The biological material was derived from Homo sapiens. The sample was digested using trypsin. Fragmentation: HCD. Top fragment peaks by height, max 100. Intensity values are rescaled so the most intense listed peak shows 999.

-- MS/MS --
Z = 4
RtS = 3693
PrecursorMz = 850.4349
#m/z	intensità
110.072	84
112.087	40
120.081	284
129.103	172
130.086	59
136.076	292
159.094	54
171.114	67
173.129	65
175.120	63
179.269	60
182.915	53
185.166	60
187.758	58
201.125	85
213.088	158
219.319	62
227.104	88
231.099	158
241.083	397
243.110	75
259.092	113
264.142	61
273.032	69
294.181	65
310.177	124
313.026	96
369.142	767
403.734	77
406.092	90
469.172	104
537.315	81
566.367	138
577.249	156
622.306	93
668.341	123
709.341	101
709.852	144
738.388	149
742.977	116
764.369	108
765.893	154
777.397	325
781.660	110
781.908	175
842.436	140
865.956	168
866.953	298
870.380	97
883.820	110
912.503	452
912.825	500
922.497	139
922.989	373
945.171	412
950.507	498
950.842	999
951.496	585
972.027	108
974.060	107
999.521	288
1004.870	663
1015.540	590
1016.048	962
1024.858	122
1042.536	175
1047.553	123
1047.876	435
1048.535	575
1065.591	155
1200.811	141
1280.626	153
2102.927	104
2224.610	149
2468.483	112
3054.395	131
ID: EEQYNSTYRVVSVLTVLHQDWLNGKEYK
Estimated confidence: probable
Precursor mass error: +4.8 ppm
Share of listed intensity explained: 48%
Cleavages seen: 13 of 27
Observed mass: 3397.710 Da
Order not fixed by the main ion series: S6-V11, T15-V16, Q19-L22, N23-E26, Y27-K28
Assignments: imm H (110.072), imm R-NH3 (112.087), y(1)-H2O (129.103), y(1)-NH3 (130.086), imm Y (136.076), imm W (159.094), a(2) (231.099), b(2)-H2O (241.083), b(2) (259.092), y(2) (310.177), b(3)-H2O (369.142), b(9)-H2O++ (577.249), y(11)++ (709.341), y(6) (738.388), y(12)++ (765.893), y(14)++ (865.956), y(23)+++ (912.503), y(15)++ (922.497), y(24)+++ (950.507), y(24)+++ 13C (950.842), y(16)++ (972.027), y(25)+++ (1004.870), y(17)++ (1015.540), y(17)++ 13C (1016.048), y(26)+++ (1047.553), y(10) (1280.626)